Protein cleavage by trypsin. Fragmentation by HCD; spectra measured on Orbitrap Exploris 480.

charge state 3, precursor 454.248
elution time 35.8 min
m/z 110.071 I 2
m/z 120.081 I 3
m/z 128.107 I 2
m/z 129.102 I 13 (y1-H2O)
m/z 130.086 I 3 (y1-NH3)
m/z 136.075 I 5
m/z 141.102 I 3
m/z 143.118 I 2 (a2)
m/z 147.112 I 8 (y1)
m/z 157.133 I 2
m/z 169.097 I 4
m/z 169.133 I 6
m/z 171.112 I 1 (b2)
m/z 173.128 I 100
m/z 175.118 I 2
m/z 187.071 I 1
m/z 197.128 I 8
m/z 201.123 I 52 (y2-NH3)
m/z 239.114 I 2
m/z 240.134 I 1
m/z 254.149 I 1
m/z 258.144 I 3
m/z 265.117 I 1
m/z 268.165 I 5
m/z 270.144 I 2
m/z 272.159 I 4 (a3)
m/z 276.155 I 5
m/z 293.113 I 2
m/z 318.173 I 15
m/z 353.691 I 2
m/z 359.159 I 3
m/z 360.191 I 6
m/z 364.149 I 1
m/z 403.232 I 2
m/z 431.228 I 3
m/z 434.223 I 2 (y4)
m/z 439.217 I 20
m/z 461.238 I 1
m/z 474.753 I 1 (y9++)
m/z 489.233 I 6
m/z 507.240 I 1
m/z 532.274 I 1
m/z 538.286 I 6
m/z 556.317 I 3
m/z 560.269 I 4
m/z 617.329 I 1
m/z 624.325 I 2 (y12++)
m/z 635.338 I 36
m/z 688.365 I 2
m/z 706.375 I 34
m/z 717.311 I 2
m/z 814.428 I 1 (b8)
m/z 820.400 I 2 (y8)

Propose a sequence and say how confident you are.
LGELKDSAIDTAK
Certainty: 0.99